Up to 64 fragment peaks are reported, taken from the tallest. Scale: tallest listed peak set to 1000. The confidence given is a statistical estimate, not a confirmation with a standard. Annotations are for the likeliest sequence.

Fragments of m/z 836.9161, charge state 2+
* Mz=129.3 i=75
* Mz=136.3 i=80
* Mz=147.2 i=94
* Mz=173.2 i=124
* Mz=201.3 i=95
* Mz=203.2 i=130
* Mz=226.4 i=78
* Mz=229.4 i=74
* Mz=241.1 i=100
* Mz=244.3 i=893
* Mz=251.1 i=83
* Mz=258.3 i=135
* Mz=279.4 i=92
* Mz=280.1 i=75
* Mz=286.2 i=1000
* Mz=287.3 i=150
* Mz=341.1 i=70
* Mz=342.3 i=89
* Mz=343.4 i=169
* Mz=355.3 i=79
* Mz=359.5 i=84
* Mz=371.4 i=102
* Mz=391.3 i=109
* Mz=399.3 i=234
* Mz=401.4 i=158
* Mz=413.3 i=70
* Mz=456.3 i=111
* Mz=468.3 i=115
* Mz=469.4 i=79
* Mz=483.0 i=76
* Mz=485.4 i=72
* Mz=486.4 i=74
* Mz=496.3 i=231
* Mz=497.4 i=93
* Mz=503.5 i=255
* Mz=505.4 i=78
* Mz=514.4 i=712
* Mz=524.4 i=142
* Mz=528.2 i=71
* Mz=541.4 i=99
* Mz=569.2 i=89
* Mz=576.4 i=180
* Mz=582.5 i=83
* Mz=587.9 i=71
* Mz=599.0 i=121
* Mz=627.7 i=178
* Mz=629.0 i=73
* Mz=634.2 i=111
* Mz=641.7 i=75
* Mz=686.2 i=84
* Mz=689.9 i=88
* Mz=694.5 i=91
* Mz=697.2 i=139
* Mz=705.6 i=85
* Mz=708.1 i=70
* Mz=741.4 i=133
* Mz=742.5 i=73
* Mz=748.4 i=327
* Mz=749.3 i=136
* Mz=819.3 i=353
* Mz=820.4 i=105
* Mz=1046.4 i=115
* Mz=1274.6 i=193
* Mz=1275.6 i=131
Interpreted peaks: 129.3: y1-H2O, 147.2: y1, 173.2: b2, 226.4: y2-H2O, 244.3: y2, 258.3: a3, 286.2: b3, 342.3: y3-NH3, 359.5: y3, 371.4: a4, 399.3: b4, 401.4: y8-H2O²⁺, 485.4: y5-H2O, 496.3: b5-H2O, 497.4: b5-H2O M+1, 503.5: y5, 514.4: b5, 627.7: b6, 629.0: y12-H2O²⁺, 634.2: y6, 694.5: y13²⁺, 741.4: b7, 742.5: b7 M+1, 748.4: y7, 749.3: y7 M+1, 819.3: y8, 820.4: y8 M+1, 1046.4: y10, 1274.6: y12, 1275.6: y12 M+1
Peptide matches:
  DGLLDINIANMGSDPK	near certain, 99%
Modified residues: none
Molecular formula: C70H117N19O26S
Precursor mass error: +2.3 ppm
Explained intensity: 66%
Cleavages seen: 13 of 15
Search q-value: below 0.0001
Protein match: Cyclic nucleotide-gated channel alpha-1 (Cnga1, P29974)
Location: 598-613
Taxon: Mus musculus
Measured neutral mass: 1671.818 Da

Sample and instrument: Species listed for the study: Homo sapiens and Mus musculus. Sample conditions: genotype: Abca4-/-Rdh8-/- double knockout; material: retina. Digested with trypsin. Fragment spectra were generated by HCD and measured on Orbitrap Fusion Lumos. Fragment masses are of low resolution, good to about 0.5 m/z.